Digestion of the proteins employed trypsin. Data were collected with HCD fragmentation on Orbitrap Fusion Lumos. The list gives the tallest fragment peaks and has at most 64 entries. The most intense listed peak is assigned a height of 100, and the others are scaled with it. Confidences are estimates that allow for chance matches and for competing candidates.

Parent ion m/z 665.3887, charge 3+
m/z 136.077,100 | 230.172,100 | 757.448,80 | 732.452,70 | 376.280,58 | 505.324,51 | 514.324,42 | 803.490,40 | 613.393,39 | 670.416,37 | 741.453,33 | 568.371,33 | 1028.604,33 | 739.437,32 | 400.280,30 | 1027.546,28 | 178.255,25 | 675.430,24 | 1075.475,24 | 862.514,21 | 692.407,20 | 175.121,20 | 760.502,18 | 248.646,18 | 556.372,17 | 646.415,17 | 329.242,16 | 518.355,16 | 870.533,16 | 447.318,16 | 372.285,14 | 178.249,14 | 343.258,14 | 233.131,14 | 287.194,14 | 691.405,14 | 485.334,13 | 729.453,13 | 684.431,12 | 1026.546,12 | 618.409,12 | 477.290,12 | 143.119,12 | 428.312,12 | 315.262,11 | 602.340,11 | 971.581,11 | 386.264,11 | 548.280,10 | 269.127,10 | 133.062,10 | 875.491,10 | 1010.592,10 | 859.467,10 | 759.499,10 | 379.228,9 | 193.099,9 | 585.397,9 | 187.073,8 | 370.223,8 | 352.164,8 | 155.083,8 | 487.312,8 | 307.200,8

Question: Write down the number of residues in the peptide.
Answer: It has 17 residues.

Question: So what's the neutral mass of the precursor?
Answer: Using (m/z − 1.00728) × 3, the mass is 1993.144 Da.

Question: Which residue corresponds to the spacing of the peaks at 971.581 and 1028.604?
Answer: Gap of 57.023 observed, consistent with residue mass 57.021 for glycine (G).

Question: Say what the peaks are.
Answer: 376.280: y1 +K(+229.16), 505.324: y2 +E, 618.409: y3 +L, 675.430: y4 +G, 732.452: y5 +G, 803.490: y6 +A, 329.242: b1 +(+229.16)-V, 428.312: b2 +V, 485.334: b3 +G, 556.372: b4 +A, 613.393: b5 +G, 670.416: b6 +G, 757.448: b7 +S, 870.533: b8 +L, 971.581: b9 +T, 1028.604: b10 +G, 487.312: y2-H2O, 739.437: b7-H2O, 1010.592: b10-H2O, 585.397: a5, 729.453: a7, 136.077: imm(Y), 230.172: intact tag

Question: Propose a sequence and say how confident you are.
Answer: (+229.16)-VVGAGGSLTGYAGGLEK(+229.16)
Match confidence: 99%
Could also be: none in contention

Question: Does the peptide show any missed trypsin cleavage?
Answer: Missed sites: 0.